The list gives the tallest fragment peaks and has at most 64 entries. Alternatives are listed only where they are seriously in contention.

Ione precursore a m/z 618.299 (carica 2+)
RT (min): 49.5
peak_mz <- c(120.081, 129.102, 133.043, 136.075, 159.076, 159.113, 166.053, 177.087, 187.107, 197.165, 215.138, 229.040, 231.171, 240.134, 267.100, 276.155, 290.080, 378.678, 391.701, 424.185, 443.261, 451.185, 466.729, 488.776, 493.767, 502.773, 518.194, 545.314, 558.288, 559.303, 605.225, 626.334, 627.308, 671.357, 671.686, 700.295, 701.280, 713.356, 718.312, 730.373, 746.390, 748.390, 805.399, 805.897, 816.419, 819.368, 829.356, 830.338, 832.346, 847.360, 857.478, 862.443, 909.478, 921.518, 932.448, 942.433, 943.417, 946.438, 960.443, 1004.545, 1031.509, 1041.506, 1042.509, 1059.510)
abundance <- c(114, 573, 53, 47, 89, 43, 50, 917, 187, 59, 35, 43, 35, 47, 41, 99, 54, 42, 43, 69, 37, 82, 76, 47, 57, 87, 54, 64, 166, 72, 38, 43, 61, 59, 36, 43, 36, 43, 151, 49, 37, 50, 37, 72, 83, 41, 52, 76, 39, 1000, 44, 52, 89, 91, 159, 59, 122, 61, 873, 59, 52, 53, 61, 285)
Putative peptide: KNSLDC[Carbamidomethyl]EIVSA
Assignment confidence: very high
Cleavages seen: 6 of 10
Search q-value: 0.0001
Source protein: Adenylyl cyclase-associated protein 1 (CAP1, Q01518)
Protein positions: 422-432
Observed mass: 1234.583 Da
Ion assignments:
133.043: imm. C(cam)
159.076: y_2-H2O
159.113: int VS-CO
177.087: y_2
187.107: int VS
276.155: y_3
290.080: int C[Carbamidomethyl]E
424.185: b_7++
443.261: b_4
518.194: int LDC[Carbamidomethyl]E
558.288: b_5
718.312: b_6
819.368: a_7
829.356: b_7-H2O
830.338: b_7-NH3
847.360: b_7
932.448: a_8
942.433: b_8-H2O
943.417: b_8-NH3
960.443: b_8
1041.506: b_9-H2O
1042.509: b_9-H2O iso1
1059.510: b_9

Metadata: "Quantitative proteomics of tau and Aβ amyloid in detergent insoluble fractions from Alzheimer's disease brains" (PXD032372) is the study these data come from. Sample organism: Homo sapiens. The sample: material: frontal cortex; clinical group: Alzheimer's disease. Peptides were produced with Lys-N as the protease. Mass spectrometer Orbitrap Eclipse, fragmentation HCD.